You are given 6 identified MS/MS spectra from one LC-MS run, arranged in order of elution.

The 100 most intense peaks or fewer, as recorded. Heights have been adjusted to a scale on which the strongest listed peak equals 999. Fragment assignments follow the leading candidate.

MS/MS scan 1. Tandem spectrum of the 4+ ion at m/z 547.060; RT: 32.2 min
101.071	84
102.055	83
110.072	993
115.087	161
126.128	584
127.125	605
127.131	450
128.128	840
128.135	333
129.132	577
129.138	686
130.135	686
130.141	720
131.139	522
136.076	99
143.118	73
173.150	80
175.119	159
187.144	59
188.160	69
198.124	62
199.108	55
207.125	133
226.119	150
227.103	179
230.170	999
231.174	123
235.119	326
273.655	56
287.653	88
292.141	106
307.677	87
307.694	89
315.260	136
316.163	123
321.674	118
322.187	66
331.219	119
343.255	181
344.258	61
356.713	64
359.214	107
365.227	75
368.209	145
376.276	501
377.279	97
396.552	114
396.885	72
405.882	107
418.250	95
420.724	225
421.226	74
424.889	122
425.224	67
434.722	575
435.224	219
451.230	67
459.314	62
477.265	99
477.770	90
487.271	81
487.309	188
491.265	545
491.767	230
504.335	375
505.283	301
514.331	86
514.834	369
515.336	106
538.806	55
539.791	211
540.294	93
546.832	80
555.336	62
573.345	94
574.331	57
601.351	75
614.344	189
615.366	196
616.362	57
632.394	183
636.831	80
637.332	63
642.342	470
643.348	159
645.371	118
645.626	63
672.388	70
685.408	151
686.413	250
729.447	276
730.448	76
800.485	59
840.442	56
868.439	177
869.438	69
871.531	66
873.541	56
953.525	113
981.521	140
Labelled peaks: 376.276 y(1), 504.335 y(2), 632.394 y(3), 729.447 y(4), 365.227 y(4)++, 800.485 y(5), 331.219 b(1), 418.250 b(2), 505.283 b(3), 642.342 b(4), 321.674 b(4)++, 868.439 b(6), 434.722 b(6)++, 981.521 b(7), 491.265 b(7)++, 539.791 b(8)++, 405.882 b(9)+++, 636.831 b(10)++, 424.889 b(10)+++, 487.309 y(2)-NH3, 615.366 y(3)-NH3, 356.713 y(4)-NH3++, 487.271 b(3)-H2O, 614.344 a(4), 840.442 a(6), 953.525 a(7), 198.124 internal PQ-CO, 199.108 internal PE-CO, 207.125 internal HP-CO, 226.119 internal PQ, 227.103 internal PE, 235.119 internal HP, 292.141 internal PHG, 101.071 immonium Q, 102.055 immonium E, 110.072 immonium H, 230.170 cleaved tag, 126.128 reporter ion, 127.125 reporter ion, 127.131 reporter ion, 128.128 reporter ion, 128.135 reporter ion, 129.132 reporter ion, 129.138 reporter ion, 130.135 reporter ion, 130.141 reporter ion, 131.139 reporter ion, 231.174 cleaved tag isotope, 377.279 y(1) isotope, 425.224 b(10)+++ isotope, 435.224 b(6)++ isotope, 491.767 b(7)++ isotope, 540.294 b(8)++ isotope, 637.332 b(10)++ isotope, 643.348 b(4) isotope, 730.448 y(4) isotope, 869.438 b(6) isotope
Ranking: {"[TMT6plex]-TSSHPEIPHGIAPQQK[TMT6plex]": "99%"}

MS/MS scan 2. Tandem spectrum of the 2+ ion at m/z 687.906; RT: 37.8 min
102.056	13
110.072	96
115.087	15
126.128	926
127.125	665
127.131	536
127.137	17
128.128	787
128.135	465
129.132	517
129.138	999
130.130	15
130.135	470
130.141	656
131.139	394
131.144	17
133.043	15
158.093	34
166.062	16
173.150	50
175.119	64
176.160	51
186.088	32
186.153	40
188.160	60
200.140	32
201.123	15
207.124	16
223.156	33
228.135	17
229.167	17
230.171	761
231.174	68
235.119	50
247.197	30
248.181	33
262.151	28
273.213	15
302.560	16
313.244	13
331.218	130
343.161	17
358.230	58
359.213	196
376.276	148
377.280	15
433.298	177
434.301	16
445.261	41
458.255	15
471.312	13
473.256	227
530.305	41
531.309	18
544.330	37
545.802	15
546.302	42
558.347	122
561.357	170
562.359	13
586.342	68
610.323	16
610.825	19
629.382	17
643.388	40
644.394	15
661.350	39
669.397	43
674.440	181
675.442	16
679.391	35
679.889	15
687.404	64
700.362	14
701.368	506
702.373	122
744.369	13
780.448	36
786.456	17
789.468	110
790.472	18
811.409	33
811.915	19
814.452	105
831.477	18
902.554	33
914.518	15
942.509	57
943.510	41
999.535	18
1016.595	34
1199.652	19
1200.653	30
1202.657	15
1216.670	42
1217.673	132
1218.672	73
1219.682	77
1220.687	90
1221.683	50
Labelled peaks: 376.276 y(1), 433.298 y(2), 561.357 y(3), 674.440 y(4), 789.468 y(5), 902.554 y(6), 1016.595 y(7), 359.213 b(1), 473.256 b(2), 586.342 b(3), 701.368 b(4), 814.452 b(5), 942.509 b(6), 999.535 b(7), 544.330 y(3)-NH3, 331.218 a(1), 445.261 a(2), 558.347 a(3), 786.456 a(5), 914.518 a(6), 679.391 p-NH3++, 158.093 internal QG-CO, 186.088 internal QG, 200.140 internal NI-CO, 228.135 internal NI, 343.161 internal NID, 102.056 immonium E, 230.171 cleaved tag, 126.128 reporter ion, 127.125 reporter ion, 127.131 reporter ion, 127.137 reporter ion, 128.128 reporter ion, 128.135 reporter ion, 129.132 reporter ion, 129.138 reporter ion, 130.130 reporter ion, 130.135 reporter ion, 130.141 reporter ion, 131.139 reporter ion, 131.144 reporter ion, 231.174 cleaved tag isotope, 377.280 y(1) isotope, 434.301 y(2) isotope, 562.359 y(3) isotope, 675.442 y(4) isotope, 679.889 p-NH3++ isotope, 702.373 b(4) isotope, 790.472 y(5) isotope, 943.510 b(6) isotope
Ranking: {"[TMT6plex]-ENIDIQGK[TMT6plex]": "99%"}

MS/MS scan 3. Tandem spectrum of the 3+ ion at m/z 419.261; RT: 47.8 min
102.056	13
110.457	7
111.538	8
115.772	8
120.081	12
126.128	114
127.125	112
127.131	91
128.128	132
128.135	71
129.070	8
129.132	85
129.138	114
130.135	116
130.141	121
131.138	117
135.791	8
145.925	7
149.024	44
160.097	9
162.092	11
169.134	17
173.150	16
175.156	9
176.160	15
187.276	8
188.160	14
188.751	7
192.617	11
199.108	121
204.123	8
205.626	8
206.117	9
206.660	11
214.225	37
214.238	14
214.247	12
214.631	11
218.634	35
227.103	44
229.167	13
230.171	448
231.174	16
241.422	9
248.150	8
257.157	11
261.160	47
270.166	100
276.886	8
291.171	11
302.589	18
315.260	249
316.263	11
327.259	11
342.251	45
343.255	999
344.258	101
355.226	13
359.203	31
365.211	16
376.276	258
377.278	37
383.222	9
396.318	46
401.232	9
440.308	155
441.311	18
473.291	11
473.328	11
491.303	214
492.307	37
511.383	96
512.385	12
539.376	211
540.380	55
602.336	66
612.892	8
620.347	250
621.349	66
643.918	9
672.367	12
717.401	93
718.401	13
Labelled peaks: 376.276 y(1), 491.303 y(2), 620.347 y(3), 717.401 y(4), 359.203 y(4)++, 343.255 b(1), 440.308 b(2), 539.376 b(3), 473.291 y(2)-H2O, 602.336 y(3)-H2O, 315.260 a(1), 511.383 a(3), 199.108 internal PE-CO, 227.103 internal PE, 102.056 immonium E, 230.171 cleaved tag, 126.128 reporter ion, 127.125 reporter ion, 127.131 reporter ion, 128.128 reporter ion, 128.135 reporter ion, 129.132 reporter ion, 129.138 reporter ion, 130.135 reporter ion, 130.141 reporter ion, 131.138 reporter ion, 231.174 cleaved tag isotope, 316.263 a(1) isotope, 344.258 b(1) isotope, 377.278 y(1) isotope, 441.311 b(2) isotope, 492.307 y(2) isotope, 512.385 a(3) isotope, 540.380 b(3) isotope, 621.349 y(3) isotope, 718.401 y(4) isotope
Ranking: {"[TMT6plex]-IPVPEDK[TMT6plex]": "99%"}

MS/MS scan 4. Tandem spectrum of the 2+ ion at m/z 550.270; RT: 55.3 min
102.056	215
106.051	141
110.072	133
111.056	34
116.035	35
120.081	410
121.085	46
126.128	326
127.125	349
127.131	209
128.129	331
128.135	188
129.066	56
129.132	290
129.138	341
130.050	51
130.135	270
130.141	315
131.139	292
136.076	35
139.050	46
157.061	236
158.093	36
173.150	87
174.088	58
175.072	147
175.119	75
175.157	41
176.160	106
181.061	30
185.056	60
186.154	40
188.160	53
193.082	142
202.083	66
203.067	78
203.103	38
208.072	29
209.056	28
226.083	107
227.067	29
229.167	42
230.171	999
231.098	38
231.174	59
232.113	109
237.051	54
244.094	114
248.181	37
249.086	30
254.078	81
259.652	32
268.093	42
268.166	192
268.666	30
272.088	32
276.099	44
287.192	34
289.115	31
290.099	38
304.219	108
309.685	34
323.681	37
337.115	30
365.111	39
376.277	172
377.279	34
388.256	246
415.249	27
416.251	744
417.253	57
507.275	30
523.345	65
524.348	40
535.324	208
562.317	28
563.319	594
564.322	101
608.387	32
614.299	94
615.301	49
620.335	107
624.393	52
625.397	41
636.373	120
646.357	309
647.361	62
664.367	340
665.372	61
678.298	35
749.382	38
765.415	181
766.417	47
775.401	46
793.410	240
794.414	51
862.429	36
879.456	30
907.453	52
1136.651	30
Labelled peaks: 106.051 y(1), 193.082 y(2), 416.251 b(1), 563.319 b(2), 664.367 b(3), 793.410 b(4), 907.453 b(5), 175.072 y(2)-H2O, 289.115 y(3)-H2O, 290.099 y(3)-NH3, 646.357 b(3)-H2O, 775.401 b(4)-H2O, 388.256 a(1), 535.324 a(2), 636.373 a(3), 765.415 a(4), 879.456 a(5), 174.088 internal NS-CO, 202.083 internal NS, 203.103 internal TE-CO, 226.083 internal EN-H2O, 231.098 internal TE, 244.094 internal EN, 102.056 immonium E, 120.081 immonium F, 230.171 cleaved tag, 126.128 reporter ion, 127.125 reporter ion, 127.131 reporter ion, 128.129 reporter ion, 128.135 reporter ion, 129.132 reporter ion, 129.138 reporter ion, 130.135 reporter ion, 130.141 reporter ion, 131.139 reporter ion, 121.085 immonium F isotope, 231.174 cleaved tag isotope, 417.253 b(1) isotope, 564.322 b(2) isotope, 647.361 b(3)-H2O isotope, 665.372 b(3) isotope, 766.417 a(4) isotope, 794.414 b(4) isotope
Ranking: {"[TMT6plex]-WFTENSS": "99%"}

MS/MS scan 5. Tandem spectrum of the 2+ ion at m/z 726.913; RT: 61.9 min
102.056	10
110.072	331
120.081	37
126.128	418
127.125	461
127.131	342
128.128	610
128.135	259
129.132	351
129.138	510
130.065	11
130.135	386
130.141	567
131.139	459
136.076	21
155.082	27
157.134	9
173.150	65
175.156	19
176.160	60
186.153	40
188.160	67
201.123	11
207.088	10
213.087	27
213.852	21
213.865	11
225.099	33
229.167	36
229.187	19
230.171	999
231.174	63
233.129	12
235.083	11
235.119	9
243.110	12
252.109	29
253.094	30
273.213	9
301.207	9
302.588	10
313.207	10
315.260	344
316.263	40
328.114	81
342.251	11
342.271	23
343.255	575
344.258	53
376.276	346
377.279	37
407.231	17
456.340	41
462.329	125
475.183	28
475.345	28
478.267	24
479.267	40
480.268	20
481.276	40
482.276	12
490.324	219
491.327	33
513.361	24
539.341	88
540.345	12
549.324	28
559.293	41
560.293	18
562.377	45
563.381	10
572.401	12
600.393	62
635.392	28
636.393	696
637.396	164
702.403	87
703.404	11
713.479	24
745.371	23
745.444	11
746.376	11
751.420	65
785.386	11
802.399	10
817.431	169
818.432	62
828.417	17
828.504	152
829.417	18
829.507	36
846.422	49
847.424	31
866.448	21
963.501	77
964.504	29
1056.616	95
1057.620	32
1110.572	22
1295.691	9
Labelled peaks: 376.276 y(1), 539.341 y(2), 636.393 y(3), 751.420 y(4), 866.448 y(5), 963.501 y(6), 1110.572 y(7), 343.255 b(1), 490.324 b(2), 702.403 b(4), 817.431 b(5), 315.260 a(1), 462.329 a(2), 213.087 internal PD, 328.114 internal PDD, 475.183 internal FPDD, 120.081 immonium F, 136.076 immonium Y, 230.171 cleaved tag, 126.128 reporter ion, 127.125 reporter ion, 127.131 reporter ion, 128.128 reporter ion, 128.135 reporter ion, 129.132 reporter ion, 129.138 reporter ion, 130.135 reporter ion, 130.141 reporter ion, 131.139 reporter ion, 231.174 cleaved tag isotope, 316.263 a(1) isotope, 344.258 b(1) isotope, 377.279 y(1) isotope, 491.327 b(2) isotope, 540.345 y(2) isotope, 637.396 y(3) isotope, 703.404 b(4) isotope, 818.432 b(5) isotope, 964.504 y(6) isotope
Ranking: {"[TMT6plex]-LFPDDPYK[TMT6plex]": "99%"}

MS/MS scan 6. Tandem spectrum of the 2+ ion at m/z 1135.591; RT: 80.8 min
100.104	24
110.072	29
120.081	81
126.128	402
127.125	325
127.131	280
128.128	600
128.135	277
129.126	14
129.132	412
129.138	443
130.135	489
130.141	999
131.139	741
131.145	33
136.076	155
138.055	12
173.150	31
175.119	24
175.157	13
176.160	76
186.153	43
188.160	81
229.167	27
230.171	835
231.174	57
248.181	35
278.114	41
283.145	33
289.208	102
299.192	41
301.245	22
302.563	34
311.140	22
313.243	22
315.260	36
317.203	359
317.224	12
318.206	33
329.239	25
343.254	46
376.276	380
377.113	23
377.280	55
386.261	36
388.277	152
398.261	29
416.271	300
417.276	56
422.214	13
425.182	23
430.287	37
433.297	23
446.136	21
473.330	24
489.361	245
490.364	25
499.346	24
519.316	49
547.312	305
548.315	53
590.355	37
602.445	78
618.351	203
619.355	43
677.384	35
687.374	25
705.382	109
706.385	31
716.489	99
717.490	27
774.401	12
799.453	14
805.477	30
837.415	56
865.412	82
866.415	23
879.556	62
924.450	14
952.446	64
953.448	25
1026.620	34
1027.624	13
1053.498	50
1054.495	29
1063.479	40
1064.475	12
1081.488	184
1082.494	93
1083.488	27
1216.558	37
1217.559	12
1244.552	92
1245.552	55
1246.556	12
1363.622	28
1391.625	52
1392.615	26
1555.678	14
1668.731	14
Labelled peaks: 376.276 y(1), 489.361 y(2), 602.445 y(3), 716.489 y(4), 879.556 y(5), 1026.620 y(6), 317.203 b(1), 416.271 b(2), 547.312 b(3), 618.351 b(4), 705.382 b(5), 865.412 b(6), 952.446 b(7), 1081.488 b(8), 1244.552 b(9), 1391.625 b(10), 1668.731 b(12), 774.401 y(10)-H2O++, 398.261 b(2)-H2O, 687.374 b(5)-H2O, 1063.479 b(8)-H2O, 289.208 a(1), 388.277 a(2), 519.316 a(3), 590.355 a(4), 677.384 a(5), 837.415 a(6), 924.450 a(7), 1053.498 a(8), 1216.558 a(9), 1363.622 a(10), 278.114 internal YN, 283.145 internal YF-CO, 311.140 internal YF, 377.113 internal C[Carbamidomethyl]SE, 425.182 internal FYN, 120.081 immonium F, 136.076 immonium Y, 230.171 cleaved tag, 126.128 reporter ion, 127.125 reporter ion, 127.131 reporter ion, 128.128 reporter ion, 128.135 reporter ion, 129.126 reporter ion, 129.132 reporter ion, 129.138 reporter ion, 130.135 reporter ion, 130.141 reporter ion, 131.139 reporter ion, 131.145 reporter ion, 231.174 cleaved tag isotope, 318.206 b(1) isotope, 377.280 y(1) isotope, 417.276 b(2) isotope, 490.364 y(2) isotope, 548.315 b(3) isotope, 619.355 b(4) isotope, 706.385 b(5) isotope, 717.490 y(4) isotope, 866.415 b(6) isotope, 953.448 b(7) isotope, 1027.624 y(6) isotope, 1054.495 a(8) isotope, 1064.475 b(8)-H2O isotope, 1082.494 b(8) isotope, 1217.559 a(9) isotope, 1245.552 b(9) isotope, 1246.556 b(9) 2nd isotope
Ranking: {"[TMT6plex]-SVMASC[Carbamidomethyl]SEYFYNILK[TMT6plex]": "99%"}

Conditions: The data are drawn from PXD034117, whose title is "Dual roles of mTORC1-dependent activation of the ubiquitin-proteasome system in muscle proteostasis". The sample analysed here came from Mus musculus. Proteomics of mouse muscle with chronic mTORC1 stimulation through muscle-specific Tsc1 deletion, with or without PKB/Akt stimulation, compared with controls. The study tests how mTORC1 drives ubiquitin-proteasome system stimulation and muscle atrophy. The enzyme used for digestion was trypsin. MS/MS acquired on Q Exactive HF.